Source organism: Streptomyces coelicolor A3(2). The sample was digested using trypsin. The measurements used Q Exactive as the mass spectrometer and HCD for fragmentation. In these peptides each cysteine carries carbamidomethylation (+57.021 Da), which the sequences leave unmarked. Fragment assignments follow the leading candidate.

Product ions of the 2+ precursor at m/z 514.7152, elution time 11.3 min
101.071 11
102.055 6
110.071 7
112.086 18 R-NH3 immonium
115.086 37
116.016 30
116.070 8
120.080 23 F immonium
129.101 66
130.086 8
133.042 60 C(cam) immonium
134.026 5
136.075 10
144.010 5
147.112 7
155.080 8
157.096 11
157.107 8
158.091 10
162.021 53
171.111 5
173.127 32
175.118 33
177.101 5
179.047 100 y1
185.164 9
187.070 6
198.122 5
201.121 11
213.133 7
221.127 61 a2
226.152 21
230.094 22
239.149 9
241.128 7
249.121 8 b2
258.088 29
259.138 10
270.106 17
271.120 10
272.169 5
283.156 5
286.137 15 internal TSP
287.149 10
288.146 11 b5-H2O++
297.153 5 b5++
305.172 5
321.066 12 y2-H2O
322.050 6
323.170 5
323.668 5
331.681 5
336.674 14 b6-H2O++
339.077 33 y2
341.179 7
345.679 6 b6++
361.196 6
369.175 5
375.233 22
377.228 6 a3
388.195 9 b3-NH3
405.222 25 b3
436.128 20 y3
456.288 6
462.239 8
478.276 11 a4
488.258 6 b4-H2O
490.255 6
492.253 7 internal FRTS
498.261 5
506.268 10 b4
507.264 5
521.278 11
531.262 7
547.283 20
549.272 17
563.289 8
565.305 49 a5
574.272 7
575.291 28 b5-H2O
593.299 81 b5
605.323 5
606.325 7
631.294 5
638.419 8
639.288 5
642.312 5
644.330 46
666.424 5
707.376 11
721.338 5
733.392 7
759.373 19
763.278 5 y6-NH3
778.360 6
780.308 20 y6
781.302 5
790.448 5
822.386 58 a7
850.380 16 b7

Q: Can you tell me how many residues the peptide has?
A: Its length is 8 residues.

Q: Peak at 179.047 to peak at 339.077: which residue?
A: Between the peaks lies a gap of 160.030, matching cysteine (C) with carbamidomethylation, for which the residue mass is 160.031.

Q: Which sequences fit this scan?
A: TFRTSPCC (0.99)

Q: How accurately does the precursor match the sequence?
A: The calculated m/z comes out at 514.7180, for an error of -5.5 ppm.

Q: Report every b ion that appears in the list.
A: b2, b3, b4, b5, b6 and b7.

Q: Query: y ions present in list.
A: y1, y2, y3 and y6.

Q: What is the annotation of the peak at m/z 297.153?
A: Ion b5++ is the peak at m/z 297.153: the first 5 residues (TFRTS), charge 2+.